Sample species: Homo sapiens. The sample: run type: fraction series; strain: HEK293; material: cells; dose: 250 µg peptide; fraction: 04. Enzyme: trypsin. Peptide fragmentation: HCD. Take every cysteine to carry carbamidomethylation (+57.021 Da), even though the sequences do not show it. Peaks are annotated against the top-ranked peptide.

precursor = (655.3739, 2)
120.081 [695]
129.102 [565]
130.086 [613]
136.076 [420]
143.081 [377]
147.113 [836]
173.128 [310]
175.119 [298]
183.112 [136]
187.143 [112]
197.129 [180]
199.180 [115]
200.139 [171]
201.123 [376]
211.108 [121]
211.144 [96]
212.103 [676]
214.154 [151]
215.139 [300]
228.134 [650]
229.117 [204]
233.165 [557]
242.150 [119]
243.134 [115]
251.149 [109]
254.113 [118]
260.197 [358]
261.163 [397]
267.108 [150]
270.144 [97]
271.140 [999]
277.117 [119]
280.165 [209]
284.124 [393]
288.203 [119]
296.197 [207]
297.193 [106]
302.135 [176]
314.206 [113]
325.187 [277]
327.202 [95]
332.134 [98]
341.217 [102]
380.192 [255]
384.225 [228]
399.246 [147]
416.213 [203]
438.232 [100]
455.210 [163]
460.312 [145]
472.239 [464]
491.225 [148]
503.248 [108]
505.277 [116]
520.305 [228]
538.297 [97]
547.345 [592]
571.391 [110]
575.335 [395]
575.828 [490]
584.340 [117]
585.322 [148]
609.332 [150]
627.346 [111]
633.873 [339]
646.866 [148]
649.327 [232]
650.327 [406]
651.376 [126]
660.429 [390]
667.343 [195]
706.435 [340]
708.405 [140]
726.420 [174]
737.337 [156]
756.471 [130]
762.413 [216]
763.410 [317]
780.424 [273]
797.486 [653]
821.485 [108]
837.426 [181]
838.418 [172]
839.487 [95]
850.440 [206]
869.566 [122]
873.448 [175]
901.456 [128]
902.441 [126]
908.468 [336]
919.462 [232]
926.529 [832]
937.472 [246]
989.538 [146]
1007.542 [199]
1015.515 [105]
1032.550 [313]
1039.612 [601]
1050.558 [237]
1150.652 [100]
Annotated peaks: 147.113 = y1 | 260.197 = y2 | 460.312 = y4 | 547.345 = y5 | 660.429 = y6 | 797.486 = y7 | 399.246 = y7(2+) | 926.529 = y8 | 1039.612 = y9 | 520.305 = y9(2+) | 584.340 = y10(2+) | 143.081 = b1 | 271.140 = b2 | 384.225 = b3 | 650.327 = b5 | 763.410 = b6 | 850.440 = b7 | 937.472 = b8 | 1050.558 = b9 | 129.102 = y1-18 | 130.086 = y1-17 | 1150.652 = y10-17 | 575.335 = y10-18(2+) | 575.828 = y10-17(2+) | 254.113 = b2-17 | 919.462 = b8-18 | 1032.550 = b9-18 | 646.866 = parent-17(2+) | 296.197 = int(SLI-18) | 314.206 = int(SLI) | 380.192 = int(IEH)
Top hit: [Carbamyl]-VQIEHISSLIK
Estimated probability: 99%
Modifications: carbamylation on the N-terminus
Chemical formula: C58H100N16O18
Calculated monoisotopic mass: 1308.7402 Da
Share of listed intensity explained: 44%
Bond coverage: 10 of 10
Taxon: Homo sapiens
Observed mass: 1308.733 Da